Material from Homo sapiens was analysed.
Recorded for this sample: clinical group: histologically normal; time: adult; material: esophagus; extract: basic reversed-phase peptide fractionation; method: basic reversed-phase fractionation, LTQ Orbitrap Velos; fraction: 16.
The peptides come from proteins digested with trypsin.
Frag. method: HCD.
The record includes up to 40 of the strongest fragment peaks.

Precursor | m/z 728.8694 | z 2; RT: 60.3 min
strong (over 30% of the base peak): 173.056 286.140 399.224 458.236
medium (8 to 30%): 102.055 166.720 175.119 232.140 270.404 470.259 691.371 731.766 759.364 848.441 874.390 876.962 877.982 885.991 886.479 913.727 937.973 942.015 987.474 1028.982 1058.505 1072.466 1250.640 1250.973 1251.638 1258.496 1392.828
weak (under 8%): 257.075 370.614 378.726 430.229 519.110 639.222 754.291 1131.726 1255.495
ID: (carb)-ELLALDSVDPEGR
Confidence in the match: 99%
Other candidates: none found
Formula: C61H101N17O24; Calculated mass: 1455.7205 Da; Explained intensity: 60%; Precursor neutral mass: 1455.724 Da
Ion assignments:
* 102.055 = imm E
* 173.056 = b_1
* 175.119 = y_1
* 232.140 = y_2
* 286.140 = b_2
* 399.224 = b_3
* 458.236 = y_4
* 470.259 = b_4
* 759.364 = y_7
* 874.390 = y_8
* 987.474 = y_9
* 1058.505 = y_10